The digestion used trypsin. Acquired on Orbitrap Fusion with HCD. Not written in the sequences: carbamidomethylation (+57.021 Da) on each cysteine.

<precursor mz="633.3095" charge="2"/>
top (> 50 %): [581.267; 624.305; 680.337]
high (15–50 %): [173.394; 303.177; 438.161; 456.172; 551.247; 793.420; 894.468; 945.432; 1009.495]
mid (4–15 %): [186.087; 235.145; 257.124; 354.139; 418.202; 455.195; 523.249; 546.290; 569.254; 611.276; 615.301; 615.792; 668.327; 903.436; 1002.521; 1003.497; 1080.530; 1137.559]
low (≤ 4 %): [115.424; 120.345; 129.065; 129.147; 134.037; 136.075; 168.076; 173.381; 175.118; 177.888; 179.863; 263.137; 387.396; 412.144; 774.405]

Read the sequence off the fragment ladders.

The precursor appears at m/z 633.3095 with charge 2+; its neutral mass is 1264.604 Da.

Here is the y series, read from the C-terminus and starting from water plus a proton (19.018):
y1 175.118: +156.100 = R
y2 303.177: +128.059 = Q
y3 418.202: +115.025 = D
y4 581.267: +163.065 = Y
y5 680.337: +99.070 = V
y6 793.420: +113.083 = L/I
y7 894.468: +101.048 = T
y8 1009.495: +115.027 = D
y9 1080.530: +71.035 = A
y10 1137.559: +57.029 = G
Step from the last y ion to MH+: 128.05 = Q

The b ions, taken from the N-terminus, build up from a proton (1.007):
b2 186.087: +185.080 = a mass that would fit A + N, or G + Q
b3 257.124: +71.037 = A

matched_peptide = QGADTLVYDQR; calculated_mass = 1264.605 Da. The ladders do not distinguish L from I.

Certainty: very high
Peak labels: 129.065 = GA internal, 136.075 = immonium Y, 168.076 = b2-H2O, 175.118 = y1, 186.087 = b2, 235.145 = VY-CO internal, 257.124 = b3, 263.137 = VY internal, 303.177 = y2, 354.139 = b4-H2O, 418.202 = y3, 456.172 = b5-NH3, 569.254 = b6-NH3, 581.267 = y4, 624.305 = p-H2O²⁺, 668.327 = b7-NH3, 680.337 = y5, 793.420 = y6, 894.468 = y7, 945.432 = b9-H2O, 1009.495 = y8, 1080.530 = y9, 1137.559 = y10